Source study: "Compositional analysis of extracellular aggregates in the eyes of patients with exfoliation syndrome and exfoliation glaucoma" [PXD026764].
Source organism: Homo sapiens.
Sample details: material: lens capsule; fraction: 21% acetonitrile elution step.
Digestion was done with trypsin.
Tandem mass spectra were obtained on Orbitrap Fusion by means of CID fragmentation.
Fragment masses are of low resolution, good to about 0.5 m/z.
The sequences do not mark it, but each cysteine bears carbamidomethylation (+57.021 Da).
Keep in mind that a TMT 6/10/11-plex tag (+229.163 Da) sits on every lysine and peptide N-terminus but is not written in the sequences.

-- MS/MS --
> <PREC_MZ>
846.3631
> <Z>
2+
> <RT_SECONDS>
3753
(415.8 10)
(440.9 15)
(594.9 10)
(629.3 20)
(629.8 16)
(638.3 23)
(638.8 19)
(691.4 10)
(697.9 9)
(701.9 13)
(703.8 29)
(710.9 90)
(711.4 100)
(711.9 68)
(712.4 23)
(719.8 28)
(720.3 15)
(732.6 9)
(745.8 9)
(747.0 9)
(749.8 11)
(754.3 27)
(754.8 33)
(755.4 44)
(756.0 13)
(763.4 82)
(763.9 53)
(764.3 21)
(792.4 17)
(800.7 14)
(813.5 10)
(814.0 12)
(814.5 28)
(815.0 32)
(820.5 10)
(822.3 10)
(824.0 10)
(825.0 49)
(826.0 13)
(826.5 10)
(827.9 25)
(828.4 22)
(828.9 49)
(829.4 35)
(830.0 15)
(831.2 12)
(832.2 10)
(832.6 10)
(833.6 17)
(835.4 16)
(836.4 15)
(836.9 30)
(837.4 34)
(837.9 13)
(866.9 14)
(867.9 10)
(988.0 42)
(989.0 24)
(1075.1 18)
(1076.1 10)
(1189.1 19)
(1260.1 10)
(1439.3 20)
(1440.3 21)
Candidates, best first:
1. GTCNYYSNSYSF (prob. 70%)
What each peak is: 415.8 is y3 | 703.8 is y6 | 866.9 is y7 | 825.0 is b5 | 988.0 is b6 | 1075.1 is b7 | 1189.1 is b8 | 1439.3 is b10 | 837.4 is prec-H2O^2 | 826.0 is b5 13C | 867.9 is y7 13C | 989.0 is b6 13C | 1076.1 is b7 13C | 1440.3 is b10 13C